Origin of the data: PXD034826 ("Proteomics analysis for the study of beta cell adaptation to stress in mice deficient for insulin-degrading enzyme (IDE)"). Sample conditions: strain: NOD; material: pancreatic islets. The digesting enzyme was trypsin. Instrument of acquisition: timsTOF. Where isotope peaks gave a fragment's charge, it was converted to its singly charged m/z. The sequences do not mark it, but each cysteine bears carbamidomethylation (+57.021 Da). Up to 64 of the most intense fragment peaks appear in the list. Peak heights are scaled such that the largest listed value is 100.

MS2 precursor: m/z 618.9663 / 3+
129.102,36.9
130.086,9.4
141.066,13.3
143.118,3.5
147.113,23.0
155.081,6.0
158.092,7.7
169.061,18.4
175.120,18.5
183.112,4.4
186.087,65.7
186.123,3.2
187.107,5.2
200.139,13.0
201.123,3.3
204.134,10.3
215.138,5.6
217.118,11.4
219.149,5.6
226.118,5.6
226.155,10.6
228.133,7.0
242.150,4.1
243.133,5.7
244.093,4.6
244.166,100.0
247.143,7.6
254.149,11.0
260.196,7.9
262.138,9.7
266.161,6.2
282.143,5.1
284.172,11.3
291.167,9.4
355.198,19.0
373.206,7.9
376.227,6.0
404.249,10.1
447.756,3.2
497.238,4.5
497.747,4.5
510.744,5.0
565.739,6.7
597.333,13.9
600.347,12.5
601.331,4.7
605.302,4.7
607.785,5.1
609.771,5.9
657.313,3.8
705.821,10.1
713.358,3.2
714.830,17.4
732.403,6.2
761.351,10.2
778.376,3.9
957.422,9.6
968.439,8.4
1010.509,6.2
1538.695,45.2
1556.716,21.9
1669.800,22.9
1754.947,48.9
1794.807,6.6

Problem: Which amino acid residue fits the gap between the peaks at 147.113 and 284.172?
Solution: That is a gap of 137.059, so it matches histidine (H) (residue mass 137.059).

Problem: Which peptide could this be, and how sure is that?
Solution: ANIQDVEKDEDGKEHK
Match confidence: high, 99%

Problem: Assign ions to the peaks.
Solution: 129.102 [y1-H2O]; 130.086 [y1-NH3]; 147.113 [y1]; 158.092 [a2]; 169.061 [b2-NH3]; 186.087 [b2]; 266.161 [y2-H2O]; 282.143 [b3-NH3]; 284.172 [y2]; 607.785 [y10^2+]; 657.313 [y11^2+]; 705.821 [y12-H2O^2+]; 713.358 [y6]; 714.830 [y12^2+]; 957.422 [y8]; 1538.695 [y13-H2O]; 1556.716 [y13]; 1669.800 [y14]

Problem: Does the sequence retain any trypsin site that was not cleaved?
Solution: 2 altogether: after K8 and K13.

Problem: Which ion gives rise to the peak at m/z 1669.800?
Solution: The ion y14 gives the peak at m/z 1669.800; it corresponds to the last 14 residues (IQDVEKDEDGKEHK), charge 1+.

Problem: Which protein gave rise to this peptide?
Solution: High mobility group nucleosome-binding domain-containing protein 5 (Hmgn5, Q9JL35), residues 127 to 142.